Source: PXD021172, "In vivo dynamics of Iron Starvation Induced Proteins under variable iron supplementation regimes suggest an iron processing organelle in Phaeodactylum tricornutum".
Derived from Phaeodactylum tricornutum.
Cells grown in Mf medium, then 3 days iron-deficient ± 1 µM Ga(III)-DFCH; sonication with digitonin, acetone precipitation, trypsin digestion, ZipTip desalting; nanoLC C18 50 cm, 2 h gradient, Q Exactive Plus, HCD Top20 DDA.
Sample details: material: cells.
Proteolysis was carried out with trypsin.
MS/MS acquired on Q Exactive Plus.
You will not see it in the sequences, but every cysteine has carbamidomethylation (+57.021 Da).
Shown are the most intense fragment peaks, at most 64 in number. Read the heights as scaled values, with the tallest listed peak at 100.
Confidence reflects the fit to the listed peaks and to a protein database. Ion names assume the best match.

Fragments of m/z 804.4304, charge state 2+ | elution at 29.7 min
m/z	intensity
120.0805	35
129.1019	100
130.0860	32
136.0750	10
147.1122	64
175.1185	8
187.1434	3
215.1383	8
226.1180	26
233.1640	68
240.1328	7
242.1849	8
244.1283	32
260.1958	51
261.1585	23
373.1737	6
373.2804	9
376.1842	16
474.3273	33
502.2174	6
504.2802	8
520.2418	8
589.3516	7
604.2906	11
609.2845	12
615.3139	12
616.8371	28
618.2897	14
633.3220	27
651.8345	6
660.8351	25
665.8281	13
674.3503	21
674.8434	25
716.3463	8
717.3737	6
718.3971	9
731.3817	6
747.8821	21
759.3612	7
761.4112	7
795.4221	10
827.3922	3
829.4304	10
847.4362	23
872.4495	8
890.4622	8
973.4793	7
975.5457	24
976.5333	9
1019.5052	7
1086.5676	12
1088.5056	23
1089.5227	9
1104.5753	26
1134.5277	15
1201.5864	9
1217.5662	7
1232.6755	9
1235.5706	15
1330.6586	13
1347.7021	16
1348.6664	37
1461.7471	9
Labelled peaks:
147.1122 → y_1
260.1958 → y_2
373.2804 → y_3
474.3273 → y_4
589.3516 → y_5
718.3971 → y_6
847.4362 → y_7
975.5457 → y_8
1104.5753 → y_9
1232.6755 → y_10
616.8371 → y_10 2+
1347.7021 → y_11
674.3503 → y_11 2+
747.8821 → y_12 2+
261.1585 → b_2
376.1842 → b_3
504.2802 → b_4
633.3220 → b_5
761.4112 → b_6
890.4622 → b_7
1019.5052 → b_8
1134.5277 → b_9
1235.5706 → b_10
618.2897 → b_10 2+
1348.6664 → b_11
674.8434 → b_11 2+
1461.7471 → b_12
731.3817 → b_12 2+
129.1019 → y_1-H2O
130.0860 → y_1-NH3
242.1849 → y_2-H2O
829.4304 → y_7-H2O
1086.5676 → y_9-H2O
615.3139 → b_5-H2O
872.4495 → b_7-H2O
1217.5662 → b_10-H2O
609.2845 → b_10-H2O 2+
1330.6586 → b_11-H2O
665.8281 → b_11-H2O 2+
233.1640 → a_2
795.4221 → parent-H2O 2+
187.1434 → TL-CO internal
215.1383 → TL internal
244.1283 → DK internal
373.1737 → DKE internal
520.2418 → FDKE internal
120.0805 → F immonium
Candidate: LFDKEKEEDTLIK (0.99)
Chemical formula: C72H118N16O25 | Calculated mass: 1606.8454 Da | Precursor error: +0.5 ppm | Share of listed intensity explained: 84% | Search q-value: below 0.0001 | Taxon: Phaeodactylum tricornutum